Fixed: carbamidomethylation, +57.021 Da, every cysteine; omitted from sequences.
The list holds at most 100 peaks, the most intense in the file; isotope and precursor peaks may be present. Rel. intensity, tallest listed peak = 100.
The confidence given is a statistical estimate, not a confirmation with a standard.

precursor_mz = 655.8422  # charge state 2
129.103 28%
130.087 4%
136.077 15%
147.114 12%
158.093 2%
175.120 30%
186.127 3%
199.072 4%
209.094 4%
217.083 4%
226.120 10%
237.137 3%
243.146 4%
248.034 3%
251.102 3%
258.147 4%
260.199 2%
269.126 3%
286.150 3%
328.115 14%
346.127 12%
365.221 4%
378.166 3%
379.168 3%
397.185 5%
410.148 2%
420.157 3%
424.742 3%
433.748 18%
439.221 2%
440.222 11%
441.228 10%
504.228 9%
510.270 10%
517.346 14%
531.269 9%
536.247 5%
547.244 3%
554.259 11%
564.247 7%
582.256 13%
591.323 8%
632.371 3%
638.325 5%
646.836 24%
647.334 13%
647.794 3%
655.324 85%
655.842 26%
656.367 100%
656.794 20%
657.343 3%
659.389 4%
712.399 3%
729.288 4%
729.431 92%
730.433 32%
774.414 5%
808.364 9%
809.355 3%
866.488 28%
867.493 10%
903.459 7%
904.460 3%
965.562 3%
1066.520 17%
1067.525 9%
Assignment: ESEVHPDTLKR (confident, 99%)
Mods: none; Molecular formula: C55H91N17O20; Calculated monoisotopic mass: 1309.6626 Da; Error: +5.5 ppm; Explained intensity: 46%; Bond coverage: 8 of 10; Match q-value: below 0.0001; Neutral mass: 1309.670 Da; Order taken from the database: T8-K10
What each peak is: 729.431: y6; 730.433: y6 13C; 175.120: y1; 866.488: y7; 655.842: p++; 646.836: p-H2O++; 433.748: y7++; 517.346: y4; 328.115: b3-H2O; 582.256: b5; 647.334: p-H2O++ 13C; 346.127: b3; 554.259: a5; 867.493: y7 13C; 591.323: y10++; 564.247: b5-H2O; 217.083: b2; 199.072: b2-H2O; 365.221: y6++; 237.137: internal VH; 965.562: y8; 632.371: y5; 712.399: y6-NH3; 424.742: y7-H2O++; 158.093: y1-NH3

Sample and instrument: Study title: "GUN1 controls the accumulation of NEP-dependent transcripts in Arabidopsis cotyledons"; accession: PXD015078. Organism: Arabidopsis thaliana. The sample: strain: Col-0; genotype: wild type; material: seedlings (cotyledons); treatment: lincomycin; time: 6 days after sowing; extract: soluble protein fraction. The proteins had been digested by trypsin. The mass spectrometer used for acquisition was Q Exactive.